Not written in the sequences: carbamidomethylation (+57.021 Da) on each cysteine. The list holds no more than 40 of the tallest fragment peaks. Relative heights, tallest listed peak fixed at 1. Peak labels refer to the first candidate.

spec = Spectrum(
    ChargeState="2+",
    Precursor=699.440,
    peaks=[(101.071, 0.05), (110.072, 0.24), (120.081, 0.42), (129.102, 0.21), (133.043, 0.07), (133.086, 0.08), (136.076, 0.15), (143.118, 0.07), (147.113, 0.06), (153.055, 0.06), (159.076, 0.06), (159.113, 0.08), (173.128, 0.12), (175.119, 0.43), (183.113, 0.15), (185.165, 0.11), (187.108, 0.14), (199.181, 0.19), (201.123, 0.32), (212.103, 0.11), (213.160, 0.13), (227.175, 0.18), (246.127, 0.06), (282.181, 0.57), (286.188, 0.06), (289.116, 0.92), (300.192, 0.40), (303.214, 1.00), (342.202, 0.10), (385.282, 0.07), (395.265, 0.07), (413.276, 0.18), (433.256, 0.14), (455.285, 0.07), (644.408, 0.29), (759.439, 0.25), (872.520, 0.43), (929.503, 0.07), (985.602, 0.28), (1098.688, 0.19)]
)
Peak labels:
int SV-CO: 159.11
a2: 173.13
y1: 175.12
b2-H2O: 183.11
int VL-CO: 185.17
int SV: 187.11
int LI-CO: 199.18
b2: 201.12
int VL: 213.16
int LI: 227.18
b3-H2O: 282.18
y2-NH3: 286.19
b3: 300.19
y2: 303.21
int ILD: 342.20
a4: 385.28
b4-H2O: 395.27
b4: 413.28
int LILD: 455.29
y5: 644.41
y6: 759.44
y7: 872.52
y8: 985.60
y9: 1098.69
Candidate: ISVLILDILDKR (99%)
Mods: none
Share of listed intensity explained: 68%
Bond coverage: 8 of 11
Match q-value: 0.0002
Taxon: Rattus norvegicus
Stretches of unproven order: I1-S2, I8-D10

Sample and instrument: The sample under study is from Rattus norvegicus. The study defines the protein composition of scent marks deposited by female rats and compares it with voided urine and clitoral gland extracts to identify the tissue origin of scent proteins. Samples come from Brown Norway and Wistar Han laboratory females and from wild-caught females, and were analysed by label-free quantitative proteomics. Conditions of this sample: method: nanoLC-MS/MS, data-dependent acquisition, label-free. The peptides come from proteins digested with trypsin.